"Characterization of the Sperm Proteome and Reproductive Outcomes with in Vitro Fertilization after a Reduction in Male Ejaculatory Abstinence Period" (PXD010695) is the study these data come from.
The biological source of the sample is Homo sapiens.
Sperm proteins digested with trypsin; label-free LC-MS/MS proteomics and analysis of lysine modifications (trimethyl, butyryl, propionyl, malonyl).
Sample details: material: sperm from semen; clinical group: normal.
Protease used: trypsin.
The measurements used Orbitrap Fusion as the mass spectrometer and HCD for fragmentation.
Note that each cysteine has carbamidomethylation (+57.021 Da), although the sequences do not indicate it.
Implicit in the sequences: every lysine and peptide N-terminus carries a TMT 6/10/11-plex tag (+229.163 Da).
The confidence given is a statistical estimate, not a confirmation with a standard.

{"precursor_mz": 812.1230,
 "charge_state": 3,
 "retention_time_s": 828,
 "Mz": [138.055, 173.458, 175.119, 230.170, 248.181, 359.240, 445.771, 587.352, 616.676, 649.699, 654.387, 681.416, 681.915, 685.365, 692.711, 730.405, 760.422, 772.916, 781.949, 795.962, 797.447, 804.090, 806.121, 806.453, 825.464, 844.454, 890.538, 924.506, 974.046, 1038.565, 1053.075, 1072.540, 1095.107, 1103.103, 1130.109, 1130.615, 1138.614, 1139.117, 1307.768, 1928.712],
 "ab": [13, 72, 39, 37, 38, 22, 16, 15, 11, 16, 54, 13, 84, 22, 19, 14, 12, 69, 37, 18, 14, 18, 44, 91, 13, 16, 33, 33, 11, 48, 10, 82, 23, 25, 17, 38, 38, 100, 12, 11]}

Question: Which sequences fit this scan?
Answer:
- TKSN(deam)KDGGNQEVEIAR, confident

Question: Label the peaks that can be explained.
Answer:
* 806.453 = p-NH3+++
* 681.915 = b6++
* 1072.540 = y10
* 772.916 = y12++
* 1038.565 = b13++
* 806.121 = p-H2O+++
* 175.119 = y1
* 1130.615 = b15++
* 230.170 = cleaved tag
* 924.506 = b11++
* 890.538 = b4
* 1095.107 = b14++
* 359.240 = y3
* 795.962 = b9++
* 844.454 = y7
* 445.771 = b4++
* 587.352 = y5
* 974.046 = b12++

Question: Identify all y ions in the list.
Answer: y1, y3, y5, y7, y10 and y12.

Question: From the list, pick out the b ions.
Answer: b4, b6, b9, b11, b12, b13, b14 and b15.

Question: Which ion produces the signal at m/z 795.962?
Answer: The peak at m/z 795.962 is b9++: the first 9 residues (TKSNKDGGN), charge 2+.